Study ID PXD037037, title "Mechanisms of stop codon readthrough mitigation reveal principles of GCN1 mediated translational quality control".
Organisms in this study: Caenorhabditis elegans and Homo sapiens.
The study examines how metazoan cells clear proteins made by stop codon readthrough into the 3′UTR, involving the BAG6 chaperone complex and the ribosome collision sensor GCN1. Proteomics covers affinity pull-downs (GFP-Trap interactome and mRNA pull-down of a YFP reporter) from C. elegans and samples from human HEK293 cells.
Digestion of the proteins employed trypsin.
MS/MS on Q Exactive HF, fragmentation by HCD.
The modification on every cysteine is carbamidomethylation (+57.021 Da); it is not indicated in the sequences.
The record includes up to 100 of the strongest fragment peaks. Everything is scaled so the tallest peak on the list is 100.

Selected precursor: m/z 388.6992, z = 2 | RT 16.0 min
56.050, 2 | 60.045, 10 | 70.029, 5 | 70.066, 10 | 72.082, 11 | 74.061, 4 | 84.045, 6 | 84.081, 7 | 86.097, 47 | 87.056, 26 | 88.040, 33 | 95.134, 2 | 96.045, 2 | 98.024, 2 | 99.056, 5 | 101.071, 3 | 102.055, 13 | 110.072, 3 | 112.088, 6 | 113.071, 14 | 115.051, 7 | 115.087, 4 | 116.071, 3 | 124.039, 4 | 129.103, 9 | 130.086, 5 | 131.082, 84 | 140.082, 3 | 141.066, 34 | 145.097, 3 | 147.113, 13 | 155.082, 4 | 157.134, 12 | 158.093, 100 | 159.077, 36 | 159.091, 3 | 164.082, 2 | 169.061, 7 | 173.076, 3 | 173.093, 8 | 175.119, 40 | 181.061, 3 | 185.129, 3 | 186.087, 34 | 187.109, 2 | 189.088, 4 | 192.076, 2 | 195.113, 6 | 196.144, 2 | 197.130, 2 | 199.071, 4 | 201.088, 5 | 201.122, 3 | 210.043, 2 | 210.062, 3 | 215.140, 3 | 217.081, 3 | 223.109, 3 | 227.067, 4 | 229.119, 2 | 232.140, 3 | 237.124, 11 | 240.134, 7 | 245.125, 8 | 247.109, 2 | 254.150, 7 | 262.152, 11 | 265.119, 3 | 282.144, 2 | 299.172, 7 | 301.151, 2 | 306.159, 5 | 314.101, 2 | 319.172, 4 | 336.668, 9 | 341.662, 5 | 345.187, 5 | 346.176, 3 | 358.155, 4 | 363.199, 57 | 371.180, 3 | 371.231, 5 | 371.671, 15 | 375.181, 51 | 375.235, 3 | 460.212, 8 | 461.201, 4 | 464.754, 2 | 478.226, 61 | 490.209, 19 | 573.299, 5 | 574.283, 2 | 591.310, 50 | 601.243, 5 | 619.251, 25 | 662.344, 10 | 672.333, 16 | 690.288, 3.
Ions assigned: 60.045 = imm. S | 74.061 = imm. T | 86.097 = imm. L/I | 87.056 = a1 | 88.040 = imm. D | 112.088 = imm. R-NH3 | 157.134 = int. AL-CO | 158.093 = a2 | 169.061 = b2-NH3 | 175.119 = y1 | 185.129 = int. AL | 186.087 = b2 | 189.088 = int. TS | 199.071 = int. DT-H2O | 201.122 = int. LD-CO | 217.081 = int. DT | 229.119 = int. LD | 245.125 = y2-NH3 | 262.152 = y2 | 282.144 = b3-NH3 | 299.172 = b3 | 345.187 = y3-H2O | 346.176 = y3-NH3 | 363.199 = y3 | 460.212 = y4-H2O | 461.201 = y4-NH3 | 478.226 = y4 | 573.299 = y5-H2O | 574.283 = y5-NH3 | 591.310 = y5 | 662.344 = y6
Rank 1: NALDTSR
Reliability: 99%
PTMs: none
Calculated monoisotopic mass: 775.3824 Da
Share of listed intensity explained: 51%
Bond coverage: 6 of 6
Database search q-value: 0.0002
Source protein: Eukaryotic initiation factor 4A (inf-1, P27639)
Precursor neutral mass: 775.384 Da